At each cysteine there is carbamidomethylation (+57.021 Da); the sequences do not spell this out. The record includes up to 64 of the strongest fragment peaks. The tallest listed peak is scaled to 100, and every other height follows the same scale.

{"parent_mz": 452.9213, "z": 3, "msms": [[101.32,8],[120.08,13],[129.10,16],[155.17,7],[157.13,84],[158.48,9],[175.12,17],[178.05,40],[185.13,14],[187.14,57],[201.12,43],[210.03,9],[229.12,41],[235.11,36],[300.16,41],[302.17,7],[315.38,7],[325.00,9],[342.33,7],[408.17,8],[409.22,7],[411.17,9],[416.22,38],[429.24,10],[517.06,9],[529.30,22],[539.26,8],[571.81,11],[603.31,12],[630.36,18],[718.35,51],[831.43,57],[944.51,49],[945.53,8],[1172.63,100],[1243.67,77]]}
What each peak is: 175.12 = y1 +R, 603.31 = y5, 302.17 = y5^2+, 718.35 = y6 +D, 831.43 = y7 +L, 416.22 = y7^2+, 944.51 = y8 +L, 529.30 = y9^2+ +L, 1172.63 = y10 +D, 1243.67 = y11 +A, 185.13 = b2 +LA, 300.16 = b3 +D, 157.13 = a2, 201.12 = int. DL-CO, 229.12 = int. DL
Peptide candidates:
1) LADLLLDNKADR 0.99
Modifications: none
Formula: C58H101N17O20
Error: +0.9 ppm
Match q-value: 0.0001
Protein's organism: Escherichia coli
Order not fixed by the main ion series: N8-D11

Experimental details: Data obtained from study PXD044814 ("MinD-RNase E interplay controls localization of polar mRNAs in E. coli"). The sample material stems from Escherichia coli. Conditions of this sample: strain: chi1488 (minicell-producing); material: minicells (cell poles); extract: anti-GFP pull-down of MS2-GFP-bound RNA, on-bead tryptic digest. Digestion enzyme: trypsin. Instrument used: Q Exactive Plus. Fragment m/z values are singly charged equivalents where a charge could be assigned, and as recorded otherwise.